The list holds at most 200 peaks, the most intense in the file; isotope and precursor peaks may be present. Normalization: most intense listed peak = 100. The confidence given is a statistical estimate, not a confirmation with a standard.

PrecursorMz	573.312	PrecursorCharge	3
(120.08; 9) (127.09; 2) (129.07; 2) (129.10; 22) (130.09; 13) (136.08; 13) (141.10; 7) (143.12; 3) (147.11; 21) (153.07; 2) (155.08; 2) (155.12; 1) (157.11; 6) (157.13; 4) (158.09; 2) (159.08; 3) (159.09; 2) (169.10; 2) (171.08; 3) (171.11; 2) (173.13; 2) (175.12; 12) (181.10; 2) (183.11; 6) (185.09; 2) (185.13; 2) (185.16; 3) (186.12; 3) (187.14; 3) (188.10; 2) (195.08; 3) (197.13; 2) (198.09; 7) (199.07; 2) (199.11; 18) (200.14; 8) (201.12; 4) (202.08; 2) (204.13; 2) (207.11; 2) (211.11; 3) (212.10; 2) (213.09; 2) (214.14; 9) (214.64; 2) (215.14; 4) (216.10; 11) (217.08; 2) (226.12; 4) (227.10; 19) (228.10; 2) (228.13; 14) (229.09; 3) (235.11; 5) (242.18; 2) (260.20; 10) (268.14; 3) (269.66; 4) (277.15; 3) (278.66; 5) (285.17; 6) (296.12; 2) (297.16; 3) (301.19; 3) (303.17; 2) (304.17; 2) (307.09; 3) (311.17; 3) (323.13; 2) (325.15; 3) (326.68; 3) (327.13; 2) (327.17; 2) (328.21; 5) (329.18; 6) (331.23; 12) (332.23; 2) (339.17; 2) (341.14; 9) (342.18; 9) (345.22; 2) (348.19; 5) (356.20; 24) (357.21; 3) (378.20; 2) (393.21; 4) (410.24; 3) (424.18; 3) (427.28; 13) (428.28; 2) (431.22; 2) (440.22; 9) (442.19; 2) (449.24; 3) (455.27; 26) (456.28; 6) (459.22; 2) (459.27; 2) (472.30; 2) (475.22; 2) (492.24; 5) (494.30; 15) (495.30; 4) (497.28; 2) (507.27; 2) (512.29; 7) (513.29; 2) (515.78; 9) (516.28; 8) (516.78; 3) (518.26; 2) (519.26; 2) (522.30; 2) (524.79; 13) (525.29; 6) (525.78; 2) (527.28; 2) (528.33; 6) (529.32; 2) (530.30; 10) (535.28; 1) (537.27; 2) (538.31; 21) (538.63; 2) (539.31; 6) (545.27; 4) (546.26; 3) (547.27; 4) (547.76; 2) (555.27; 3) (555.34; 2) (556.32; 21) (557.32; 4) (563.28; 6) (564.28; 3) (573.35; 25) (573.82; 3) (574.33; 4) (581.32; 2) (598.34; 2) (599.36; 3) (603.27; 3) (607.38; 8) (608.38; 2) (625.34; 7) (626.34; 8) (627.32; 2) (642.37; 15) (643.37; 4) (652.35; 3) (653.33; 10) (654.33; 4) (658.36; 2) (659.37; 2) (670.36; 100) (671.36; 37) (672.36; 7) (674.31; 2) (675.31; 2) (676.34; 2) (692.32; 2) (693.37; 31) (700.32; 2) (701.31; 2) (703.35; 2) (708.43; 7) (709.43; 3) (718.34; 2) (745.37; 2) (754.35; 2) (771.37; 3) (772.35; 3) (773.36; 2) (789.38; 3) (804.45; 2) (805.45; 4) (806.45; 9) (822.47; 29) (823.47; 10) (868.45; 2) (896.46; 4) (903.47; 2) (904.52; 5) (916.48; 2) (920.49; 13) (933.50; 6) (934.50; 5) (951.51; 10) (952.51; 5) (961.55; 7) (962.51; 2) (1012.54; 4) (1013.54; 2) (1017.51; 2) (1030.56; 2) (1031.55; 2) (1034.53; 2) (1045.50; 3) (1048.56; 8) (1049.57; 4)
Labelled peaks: y1 = 147.11, y2 = 260.20, y3 = 331.23, y4 = 494.30, y5 = 607.38, y6 = 708.43, y7 = 822.47, y8 = 951.51, y9 = 1048.56, y9++ = 524.79, b2 = 285.17, b3 = 356.20, b4 = 455.27, b5 = 556.32, b5++ = 278.66, b6 = 670.36, b8 = 896.46, y1-H2O = 129.10, y1-NH3 = 130.09, y2-H2O = 242.18, y7-H2O = 804.45, y7-NH3 = 805.45, y8-H2O = 933.50, y9-H2O = 1030.56, y9-H2O++ = 515.78, b2-NH3 = 268.14, b3-NH3 = 339.17, b5-H2O = 538.31, b5-H2O++ = 269.66, b6-H2O = 652.35, b6-NH3 = 653.33, b6-H2O++ = 326.68, b6-NH3++ = 327.17, b8-NH3++ = 440.22, b10-H2O++ = 547.27, b10-NH3++ = 547.76, a3 = 328.21, a4 = 427.28, a5 = 528.33, a6 = 642.37, int AV-CO = 143.12, int AI-CO = 157.13, int AV = 171.11, int VT-CO = 173.13, int VT-H2O = 183.11, int AI = 185.13, int TL-CO = 187.14, int TN-CO = 188.10, int TL-H2O = 197.13, int TN-H2O = 198.09, int PE-CO = 199.11, int VT = 201.12, int YA-CO = 207.11, int NP = 212.10, int TL = 215.14, int TN = 216.10, int PE = 227.10, int YA = 235.11, int LY = 277.15, int NTL-H2O = 311.17, int NPE-H2O = 323.13, int NTL = 329.18, int NPE = 341.14, int LYA = 348.19, int TLY = 378.20, int TNPE = 442.19, int TLYA = 449.24, int NTLY = 492.24, int PENTLY = 718.34, imm(Y) = 136.08, int PE M+1 = 228.10, y3 M+1 = 332.23, b3 M+1 = 357.21, a4 M+1 = 428.28, b4 M+1 = 456.28, y4 M+1 = 495.30, y9-H2O++ M+1 = 516.28, y9-H2O++ M+2 = 516.78, y9++ M+1 = 525.29, y9++ M+2 = 525.78, b5-H2O M+1 = 539.31, b5 M+1 = 557.32, a6 M+1 = 643.37, b6 M+1 = 671.36, b6 M+2 = 672.36, y6 M+1 = 709.43, y7 M+1 = 823.47, y8-H2O M+1 = 934.50, y8 M+1 = 952.51, y9 M+1 = 1049.57
Suggested sequence: RQAVTNPENTLYAIK
Match probability: 0.99
Other possibilities: none
Molecular formula: C75H124N22O24; Bond coverage: 13 of 14; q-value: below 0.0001; Stretches of unproven order: R1-Q2

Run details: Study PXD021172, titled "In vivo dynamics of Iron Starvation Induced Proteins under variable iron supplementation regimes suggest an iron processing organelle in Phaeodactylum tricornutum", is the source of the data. Taxonomy: Phaeodactylum tricornutum. Proteins were digested with trypsin. The mass spectrometer used for acquisition was Q Exactive Plus.